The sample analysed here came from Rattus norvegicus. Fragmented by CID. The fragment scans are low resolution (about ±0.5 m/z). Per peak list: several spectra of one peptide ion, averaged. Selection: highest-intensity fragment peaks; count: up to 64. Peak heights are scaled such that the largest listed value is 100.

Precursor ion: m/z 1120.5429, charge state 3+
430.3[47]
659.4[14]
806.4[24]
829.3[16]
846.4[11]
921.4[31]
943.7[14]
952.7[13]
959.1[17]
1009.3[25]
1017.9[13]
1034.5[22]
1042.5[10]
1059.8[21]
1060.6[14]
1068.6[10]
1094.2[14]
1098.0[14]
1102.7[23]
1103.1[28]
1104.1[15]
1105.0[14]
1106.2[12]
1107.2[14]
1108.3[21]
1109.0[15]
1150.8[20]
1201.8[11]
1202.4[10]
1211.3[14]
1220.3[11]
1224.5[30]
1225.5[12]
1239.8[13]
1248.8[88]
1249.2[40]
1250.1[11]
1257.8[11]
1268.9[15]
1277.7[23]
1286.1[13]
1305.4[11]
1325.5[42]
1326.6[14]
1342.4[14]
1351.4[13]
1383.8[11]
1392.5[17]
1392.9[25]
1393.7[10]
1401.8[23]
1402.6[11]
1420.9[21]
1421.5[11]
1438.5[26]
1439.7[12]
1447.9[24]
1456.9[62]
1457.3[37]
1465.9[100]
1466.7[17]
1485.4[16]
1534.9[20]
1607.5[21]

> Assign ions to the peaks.
430.3: y4+; 659.4: y6+; 806.4: y7+; 846.4: b8-H2O+; 921.4: y8+; 1034.5: y9+; 1042.5: b10-H2O+ or y18-H2O++; 1068.6: b19++; 1103.1: b20-H2O++; 1150.8: y20++; 1211.3: b22-H2O++; 1220.3: b22++; 1224.5: y11+; 1225.5: y11+ 13C; 1248.8: y22++; 1277.7: b23++; 1305.4: y23++; 1325.5: y12+; 1326.6: y12+ 13C; 1351.4: b24++; 1392.5: y25++ or b25-H2O++; 1401.8: b25++; 1420.9: y26++; 1456.9: b26-H2O++; 1465.9: b26++; 1485.4: y27++; 1534.9: y28++; 1607.5: b29++ or y29-H2O++

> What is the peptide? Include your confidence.
QYVEGSSIPVPTHYYSIITSCLDFTQPADK
How sure: firm, 99%

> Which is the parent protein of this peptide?
Autotaxin (Enpp2, Q64610), residues 779 to 808.